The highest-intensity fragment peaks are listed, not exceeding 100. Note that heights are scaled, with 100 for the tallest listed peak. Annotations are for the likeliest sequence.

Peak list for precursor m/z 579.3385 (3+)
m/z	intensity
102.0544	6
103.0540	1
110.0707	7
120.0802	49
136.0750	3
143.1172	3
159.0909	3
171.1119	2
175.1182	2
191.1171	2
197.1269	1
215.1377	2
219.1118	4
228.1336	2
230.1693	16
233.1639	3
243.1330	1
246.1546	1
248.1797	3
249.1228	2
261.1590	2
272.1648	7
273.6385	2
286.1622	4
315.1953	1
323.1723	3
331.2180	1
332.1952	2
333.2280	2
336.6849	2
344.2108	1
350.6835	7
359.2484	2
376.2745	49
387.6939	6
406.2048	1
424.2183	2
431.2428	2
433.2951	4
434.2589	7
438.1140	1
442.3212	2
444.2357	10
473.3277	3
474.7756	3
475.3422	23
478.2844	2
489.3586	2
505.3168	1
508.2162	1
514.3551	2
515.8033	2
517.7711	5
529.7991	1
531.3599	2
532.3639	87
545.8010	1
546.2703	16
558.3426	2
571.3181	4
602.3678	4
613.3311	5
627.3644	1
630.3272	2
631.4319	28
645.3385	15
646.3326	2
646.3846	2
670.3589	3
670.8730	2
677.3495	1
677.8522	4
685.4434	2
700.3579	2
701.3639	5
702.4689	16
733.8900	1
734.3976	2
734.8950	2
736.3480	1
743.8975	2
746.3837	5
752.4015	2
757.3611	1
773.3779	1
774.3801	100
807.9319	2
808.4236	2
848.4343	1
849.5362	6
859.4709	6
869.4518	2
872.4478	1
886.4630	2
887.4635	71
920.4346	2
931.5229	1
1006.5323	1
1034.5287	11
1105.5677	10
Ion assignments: 376.2745 [y1]; 475.3422 [y2]; 532.3639 [y3]; 631.4319 [y4]; 702.4689 [y5]; 849.5362 [y6]; 344.2108 [b1]; 431.2428 [b2]; 546.2703 [b3]; 645.3385 [b4]; 774.3801 [b5]; 887.4635 [b6]; 1034.5287 [b7]; 1105.5677 [b8]; 359.2484 [y1-NH3]; 514.3551 [y3-H2O]; 685.4434 [y5-NH3]; 757.3611 [b5-NH3]; 869.4518 [b6-H2O]; 746.3837 [a5]; 859.4709 [a6]; 1006.5323 [a7]; 143.1172 [int AV-CO]; 171.1119 [int AV]; 191.1171 [int FA-CO]; 215.1377 [int EI-CO]; 219.1118 [int FA]; 228.1336 [int AVG]; 233.1639 [int IF-CO]; 243.1330 [int EI]; 261.1590 [int IF]; 332.1952 [int IFA]; 102.0544 [E immonium]; 120.0802 [F immonium]; 230.1693 [whole tag]
Proposed peptides:
#1 [TMT6plex]-NSDVEIFAVGVK[TMT6plex] (confidence 0.99)
PTMs: a TMT 6/10/11-plex tag on the N-terminus and a TMT 6/10/11-plex tag on K12
Formula: C73[13C]8H132N16[15N]2O23
Calculated monoisotopic mass: 1734.9922 Da
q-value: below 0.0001
Protein: Collagen type XII alpha 1 chain (COL12A1, A0ABI7XGY5)
Residues: 566-577
Observed mass: 1734.994 Da

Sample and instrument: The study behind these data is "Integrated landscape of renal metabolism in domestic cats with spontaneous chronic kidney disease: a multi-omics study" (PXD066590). The biological source of the sample is Felis catus. Enzyme: trypsin. The measurements were made on Orbitrap Fusion Lumos.